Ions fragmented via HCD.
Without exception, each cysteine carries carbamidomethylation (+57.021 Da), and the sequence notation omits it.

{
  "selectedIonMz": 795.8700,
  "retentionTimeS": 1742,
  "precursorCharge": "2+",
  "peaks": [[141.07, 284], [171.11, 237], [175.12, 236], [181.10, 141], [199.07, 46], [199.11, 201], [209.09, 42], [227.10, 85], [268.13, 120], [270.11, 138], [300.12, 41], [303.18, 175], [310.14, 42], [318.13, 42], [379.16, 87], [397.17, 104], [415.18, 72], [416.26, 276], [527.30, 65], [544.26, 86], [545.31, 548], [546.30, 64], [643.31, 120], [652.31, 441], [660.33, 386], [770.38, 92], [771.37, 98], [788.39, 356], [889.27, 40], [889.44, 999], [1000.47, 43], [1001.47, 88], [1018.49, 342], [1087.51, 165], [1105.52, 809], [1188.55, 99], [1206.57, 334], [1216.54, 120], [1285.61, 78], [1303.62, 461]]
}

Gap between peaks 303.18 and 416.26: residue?
The gap equals 113.08 and corresponds to leucine or isoleucine (L/I), which has a residue mass of 113.08.

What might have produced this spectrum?
GTEPTSETQDELQR (prob. 0.99)

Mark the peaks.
{"y(1)": 175.12, "y(2)": 303.18, "y(3)": 416.26, "y(4)": 545.31, "y(5)": 660.33, "y(6)": 788.39, "y(7)": 889.44, "y(8)": 1018.49, "y(9)": 1105.52, "y(10)": 1206.57, "y(11)": 1303.62, "y(11)^2": 652.31, "y(4)-18": 527.30, "y(5)-17": 643.31, "y(6)-18": 770.38, "y(6)-17": 771.37, "y(8)-18": 1000.47, "y(8)-17": 1001.47, "y(9)-18": 1087.51, "y(9)-18^2": 544.26, "y(10)-18": 1188.55, "y(11)-18": 1285.61, "b(2)-18": 141.07, "b(3)-18": 270.11, "internal PT-28": 171.11, "internal PT-18": 181.10, "internal PT": 199.11, "internal EP-18": 209.09, "internal EP": 227.10, "internal TSE-18": 300.12, "internal TSE": 318.13, "internal EPTS": 415.18}

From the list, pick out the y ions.
y1, y2, y3, y4, y5, y6, y7, y8, y9, y10 and y11.

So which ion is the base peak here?
The identity of the m/z 889.44 peak is y(7): the last 7 residues (TQDELQR), charge 1+.

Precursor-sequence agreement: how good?
The error is +5.4 ppm, given a calculated m/z of 795.8657.